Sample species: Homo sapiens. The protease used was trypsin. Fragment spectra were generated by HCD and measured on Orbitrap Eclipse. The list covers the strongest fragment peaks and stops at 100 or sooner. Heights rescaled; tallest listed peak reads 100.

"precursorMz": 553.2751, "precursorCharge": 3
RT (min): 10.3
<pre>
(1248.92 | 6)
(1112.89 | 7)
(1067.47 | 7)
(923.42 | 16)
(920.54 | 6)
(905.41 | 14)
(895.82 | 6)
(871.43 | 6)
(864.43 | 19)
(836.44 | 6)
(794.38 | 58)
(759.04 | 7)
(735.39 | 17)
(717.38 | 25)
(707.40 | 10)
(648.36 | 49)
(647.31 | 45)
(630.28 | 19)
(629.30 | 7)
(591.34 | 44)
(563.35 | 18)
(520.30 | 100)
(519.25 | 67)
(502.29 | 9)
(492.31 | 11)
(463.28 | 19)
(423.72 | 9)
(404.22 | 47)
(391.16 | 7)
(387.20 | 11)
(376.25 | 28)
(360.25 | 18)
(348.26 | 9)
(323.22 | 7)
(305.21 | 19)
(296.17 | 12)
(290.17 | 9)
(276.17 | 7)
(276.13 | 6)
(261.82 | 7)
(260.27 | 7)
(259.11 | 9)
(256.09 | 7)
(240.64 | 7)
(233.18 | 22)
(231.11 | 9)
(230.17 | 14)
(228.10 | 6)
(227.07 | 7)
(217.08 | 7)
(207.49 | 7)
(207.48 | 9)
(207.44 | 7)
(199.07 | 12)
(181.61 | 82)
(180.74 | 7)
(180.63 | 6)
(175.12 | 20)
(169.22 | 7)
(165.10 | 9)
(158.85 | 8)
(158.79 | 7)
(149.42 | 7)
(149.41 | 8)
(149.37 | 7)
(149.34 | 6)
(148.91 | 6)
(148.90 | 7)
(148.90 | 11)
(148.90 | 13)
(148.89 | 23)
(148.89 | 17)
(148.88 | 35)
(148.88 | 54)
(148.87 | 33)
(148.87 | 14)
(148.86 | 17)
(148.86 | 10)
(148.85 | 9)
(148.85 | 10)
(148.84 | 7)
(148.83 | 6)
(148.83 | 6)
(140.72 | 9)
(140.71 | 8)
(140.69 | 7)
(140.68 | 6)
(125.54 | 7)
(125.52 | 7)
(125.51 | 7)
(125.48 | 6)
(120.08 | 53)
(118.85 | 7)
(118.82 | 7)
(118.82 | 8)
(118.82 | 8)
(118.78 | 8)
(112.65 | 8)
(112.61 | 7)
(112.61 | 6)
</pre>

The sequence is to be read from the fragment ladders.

Taking the precursor at m/z 553.2751 with its charge of 3+, we get a neutral mass of 1656.803 Da.

Start at 19.018 (water plus a proton) and follow the y series from the C-terminus:
y1 175.12: +156.10 = R
y2 276.17: +101.05 = T
y3 404.22: +128.05 = Q
y4 519.25: +115.03 = D
y5 647.31: +128.06 = Q
y6 794.38: +147.07 = F
y7 923.42: +129.04 = E
y9 1067.47: +144.05 = perhaps G + S (order unknown)
MH+ exceeds the last y ion by 590.34, corresponding to an unresolved gap

b series read N-terminus first; origin at a proton (1.007):
b1 376.25: +375.24 = A with the terminal +304.21
b2 463.28: +87.03 = S
b3 520.30: +57.02 = G
b4 591.34: +71.04 = A
b5 648.36: +57.02 = G
b6 735.39: +87.03 = S
b7 864.43: +129.04 = E

Sequence matched: (+304.21)-ASGAGSEFQDQTR (theoretical mass 1656.803 Da).

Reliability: 0.99
Interpreted peaks: F immonium at 120.08, y1 at 175.12, internal-SE-H2O at 199.07, internal-SE at 217.08, internal-FQ at 276.13, y2 at 276.17, tag ion at 305.21, a1 at 348.26, b1 at 376.25, y3-NH3 at 387.20, internal-FQD at 391.16, y3 at 404.22, b2 at 463.28, a3 at 492.31, b3-H2O at 502.29, y4 at 519.25, b3 at 520.30, a4 at 563.35, b4 at 591.34, y5-H2O at 629.30, y5-NH3 at 630.28, y5 at 647.31, b5 at 648.36, a6 at 707.40, b6-H2O at 717.38, b6 at 735.39, y6 at 794.38, a7 at 836.44, b7 at 864.43, y7-H2O at 905.41, y7 at 923.42, y9 at 1067.47